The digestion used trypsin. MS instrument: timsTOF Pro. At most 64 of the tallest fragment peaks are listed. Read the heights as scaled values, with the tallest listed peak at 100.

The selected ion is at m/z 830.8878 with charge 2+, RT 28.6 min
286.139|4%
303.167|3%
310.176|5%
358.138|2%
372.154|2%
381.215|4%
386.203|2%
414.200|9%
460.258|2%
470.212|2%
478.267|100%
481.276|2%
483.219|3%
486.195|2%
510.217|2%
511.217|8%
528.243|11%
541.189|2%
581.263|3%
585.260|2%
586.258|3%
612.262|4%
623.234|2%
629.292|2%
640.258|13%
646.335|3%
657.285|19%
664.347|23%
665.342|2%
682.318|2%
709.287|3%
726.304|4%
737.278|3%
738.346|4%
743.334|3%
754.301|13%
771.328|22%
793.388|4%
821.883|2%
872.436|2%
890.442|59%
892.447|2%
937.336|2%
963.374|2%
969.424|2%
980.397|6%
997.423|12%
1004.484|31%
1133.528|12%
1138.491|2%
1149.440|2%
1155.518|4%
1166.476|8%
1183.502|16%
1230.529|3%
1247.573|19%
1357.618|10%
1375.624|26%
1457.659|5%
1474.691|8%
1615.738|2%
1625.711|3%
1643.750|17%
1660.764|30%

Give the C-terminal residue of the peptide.
K = lysine.

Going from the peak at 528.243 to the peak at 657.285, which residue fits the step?
The match is glutamate (E): gap 129.042, residue mass 129.043.

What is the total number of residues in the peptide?
Residues: 14.

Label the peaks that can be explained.
310.176 = y(2) +YK, 381.215 = y(3) +A, 478.267 = y(4) +P, 664.347 = y(5) +W, 793.388 = y(6) +E, 890.442 = y(7) +P, 1004.484 = y(8) +N, 1133.528 = y(9) +E, 1247.573 = y(10) +N, 1375.624 = y(11) +Q, 1474.691 = y(12) +V, 286.139 = b(3) +ADV, 414.200 = b(4) +Q, 528.243 = b(5) +N, 657.285 = b(6) +E, 771.328 = b(7) +N, 997.423 = b(9) +PE, 1183.502 = b(10) +W, 460.258 = y(4)-H2O, 872.436 = y(7)-H2O, 1357.618 = y(11)-H2O, 1457.659 = y(12)-NH3, 511.217 = b(5)-NH3, 640.258 = b(6)-NH3, 754.301 = b(7)-NH3, 980.397 = b(9)-NH3, 1166.476 = b(10)-NH3, 386.203 = a(4), 629.292 = a(6), 743.334 = a(7), 969.424 = a(9), 821.883 = parent-H2O 2+, 1660.764 = parent, 358.138 = int. NEN, 372.154 = int. QNE, 486.195 = int. QNEN

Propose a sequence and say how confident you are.
- ADVQNENPEWPAYK (firm)

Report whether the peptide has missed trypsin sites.
No, none.

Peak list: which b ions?
b3, b4, b5, b6, b7, b9 and b10.

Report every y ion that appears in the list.
y2, y3, y4, y5, y6, y7, y8, y9, y10, y11 and y12.

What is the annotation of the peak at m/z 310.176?
m/z 310.176 is y(2): the last 2 residues (YK), charge 1+.